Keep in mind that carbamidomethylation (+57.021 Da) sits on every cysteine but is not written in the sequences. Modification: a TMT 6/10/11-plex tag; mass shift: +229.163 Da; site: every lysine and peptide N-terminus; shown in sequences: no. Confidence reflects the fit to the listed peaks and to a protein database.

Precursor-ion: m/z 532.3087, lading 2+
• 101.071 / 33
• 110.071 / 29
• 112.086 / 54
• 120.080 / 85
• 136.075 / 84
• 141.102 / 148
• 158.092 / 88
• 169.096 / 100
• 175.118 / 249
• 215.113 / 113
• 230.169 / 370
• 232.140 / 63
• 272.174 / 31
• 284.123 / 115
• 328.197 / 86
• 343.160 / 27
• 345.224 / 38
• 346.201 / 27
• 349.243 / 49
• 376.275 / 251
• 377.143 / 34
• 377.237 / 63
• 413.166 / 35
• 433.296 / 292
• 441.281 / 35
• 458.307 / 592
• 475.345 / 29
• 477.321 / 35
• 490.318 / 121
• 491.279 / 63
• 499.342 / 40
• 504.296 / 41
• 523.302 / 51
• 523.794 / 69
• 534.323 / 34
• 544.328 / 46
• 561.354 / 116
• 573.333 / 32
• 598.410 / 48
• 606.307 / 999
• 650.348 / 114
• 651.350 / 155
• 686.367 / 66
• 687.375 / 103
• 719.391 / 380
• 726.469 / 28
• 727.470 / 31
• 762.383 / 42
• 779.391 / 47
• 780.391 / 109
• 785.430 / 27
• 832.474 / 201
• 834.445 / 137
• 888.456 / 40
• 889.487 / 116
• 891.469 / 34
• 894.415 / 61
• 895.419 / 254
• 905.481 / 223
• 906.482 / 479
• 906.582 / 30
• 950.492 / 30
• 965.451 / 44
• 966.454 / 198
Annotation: 175.118 is y1 +R, 232.140 is y2 +G, 345.224 is y3 +I, 458.307 is y4 +L, 606.307 is b3 +DNF, 719.391 is b4 +L, 832.474 is b5 +I, 889.487 is b6 +G, 158.092 is y1-NH3, 215.113 is y2-NH3, 328.197 is y3-NH3, 441.281 is y4-NH3, 523.302 is parent-H2O^2, 523.794 is parent-NH3^2, 112.086 is immonium R-NH3, 120.080 is immonium F, 230.169 is cleaved tag
Best candidate: DNFLIGR
Confidence: long shot
Alternative assignments: DNFLGIR (long shot)
Neutral mass: 1062.603 Da

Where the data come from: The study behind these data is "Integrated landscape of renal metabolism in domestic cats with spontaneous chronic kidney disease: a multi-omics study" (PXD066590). Material from Felis catus was analysed. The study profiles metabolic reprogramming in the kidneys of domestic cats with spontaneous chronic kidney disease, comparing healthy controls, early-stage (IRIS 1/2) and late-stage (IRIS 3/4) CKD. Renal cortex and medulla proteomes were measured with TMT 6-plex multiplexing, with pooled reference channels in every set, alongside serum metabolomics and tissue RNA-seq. Conditions of this sample: material: kidney cortex. Protease for the digest: trypsin. Instrument = Orbitrap Fusion Lumos.